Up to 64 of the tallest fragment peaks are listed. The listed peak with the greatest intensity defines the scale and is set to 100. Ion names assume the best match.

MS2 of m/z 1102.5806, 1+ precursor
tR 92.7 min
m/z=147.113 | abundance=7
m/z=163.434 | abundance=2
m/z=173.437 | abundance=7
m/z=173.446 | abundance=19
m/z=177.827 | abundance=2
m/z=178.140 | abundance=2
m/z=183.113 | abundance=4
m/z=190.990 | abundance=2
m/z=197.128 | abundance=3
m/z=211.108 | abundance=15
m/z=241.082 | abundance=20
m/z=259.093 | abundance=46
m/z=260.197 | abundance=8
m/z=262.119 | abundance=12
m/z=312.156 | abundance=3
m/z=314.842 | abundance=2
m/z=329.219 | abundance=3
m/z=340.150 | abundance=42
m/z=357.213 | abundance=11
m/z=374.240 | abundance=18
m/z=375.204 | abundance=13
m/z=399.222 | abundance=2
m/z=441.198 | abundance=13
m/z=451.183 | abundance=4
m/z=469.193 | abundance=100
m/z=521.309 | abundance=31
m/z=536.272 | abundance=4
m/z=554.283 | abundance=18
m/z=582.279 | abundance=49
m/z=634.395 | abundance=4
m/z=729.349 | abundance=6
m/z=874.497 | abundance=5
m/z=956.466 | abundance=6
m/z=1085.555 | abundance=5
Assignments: 147.113 is y1 | 183.113 is a2 | 211.108 is b2 | 241.082 is internal EE-H2O | 259.093 is internal EE | 260.197 is y2 | 262.119 is internal FN | 312.156 is a3 | 340.150 is b3 | 374.240 is y3 | 375.204 is internal IFN | 441.198 is a4 | 451.183 is b4-H2O | 469.193 is b4 | 521.309 is y4 | 554.283 is a5 | 582.279 is b5 | 634.395 is y5 | 729.349 is b6 | 956.466 is b8 | 1085.555 is prec-NH3
Rank 1: [-17.0265]-QVEEIFNLK
Chance of being right: 0.99
Molecular formula: C51H79N11O16
Monoisotopic mass: 1101.5706 Da
Precursor error: +2.4 ppm
Explained intensity: 87%
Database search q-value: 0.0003
Protein match: General transcription factor II-I (GTF2I, P78347)
Taxon: Homo sapiens
Measured neutral mass: 1101.573 Da
Residues the ladder does not order: Q1-V2

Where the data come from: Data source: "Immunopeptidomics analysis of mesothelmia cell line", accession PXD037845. The sample was sourced from Homo sapiens. Peptides analyzed as is, no protease digest. The measurements were made on Orbitrap Fusion.